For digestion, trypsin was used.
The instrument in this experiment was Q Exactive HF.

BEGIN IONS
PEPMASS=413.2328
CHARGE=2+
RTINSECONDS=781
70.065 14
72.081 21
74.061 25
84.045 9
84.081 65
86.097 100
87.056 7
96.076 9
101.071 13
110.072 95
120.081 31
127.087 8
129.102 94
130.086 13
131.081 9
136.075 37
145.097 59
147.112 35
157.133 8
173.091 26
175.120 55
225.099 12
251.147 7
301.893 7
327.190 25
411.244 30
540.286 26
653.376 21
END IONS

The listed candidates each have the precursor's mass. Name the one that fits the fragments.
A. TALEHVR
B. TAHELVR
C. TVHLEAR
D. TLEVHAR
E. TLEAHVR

A, namely TALEHVR. In terms of matched b and y ions, the counts are 6 for A, 4 for B, 1 for C, 1 for D and 2 for E.

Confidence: fairly confident
Peak identities: 72.081: immonium V, 74.061: a1+, 84.045: immonium E-H2O, 86.097: immonium L/I, 110.072: immonium H, 145.097: a2+, 173.091: b2+, 175.120: y1+, 327.190: y5++, 411.244: y3+, 540.286: y4+, 653.376: y5+